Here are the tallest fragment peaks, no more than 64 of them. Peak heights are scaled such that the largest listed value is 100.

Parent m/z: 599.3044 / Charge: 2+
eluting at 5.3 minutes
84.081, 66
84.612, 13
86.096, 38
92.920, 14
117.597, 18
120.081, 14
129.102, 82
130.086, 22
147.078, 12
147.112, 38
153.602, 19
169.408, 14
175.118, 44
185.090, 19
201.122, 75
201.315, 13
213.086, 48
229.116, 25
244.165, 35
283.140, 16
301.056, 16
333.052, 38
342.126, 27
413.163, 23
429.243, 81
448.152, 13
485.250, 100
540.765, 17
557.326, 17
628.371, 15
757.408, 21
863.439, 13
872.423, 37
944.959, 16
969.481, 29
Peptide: VEPDEAKPGQK
Est. probability: 99%
Monoisotopic mass: 1196.6037 Da; Precursor error: -7.9 ppm; Cleavages seen: 5 of 10; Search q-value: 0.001; Protein: IPT/TIG domain-containing protein (NITMOv2_1097, A0A0K2G998); Location: 77-87; Observed mass: 1196.594 Da
Interpreted peaks:
84.081 → immonium K-NH3
129.102 → y(1)-H2O
130.086 → y(1)-NH3
147.112 → y(1)
201.122 → a(2)
229.116 → b(2)
283.140 → int(PGQ)
342.126 → int(EPD)
413.163 → int(PDEA)
429.243 → y(4)
485.250 → y(9)^2
540.765 → y(10)-H2O^2
628.371 → y(6)
757.408 → y(7)
969.481 → y(9)

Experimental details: Sample origin: Nitrospira moscoviensis. Experimental condition: run type: fraction series; strain: M-1; genome: NZ_CP011801.1; material: cells; medium: NOB mineral salts medium with nitrite; setting: membrane bioreactor, steady state; extract: soluble protein fraction, high pH reversed-phase fractionated; fraction: high pH fraction 1. The protease here was trypsin. Measured on Q Exactive.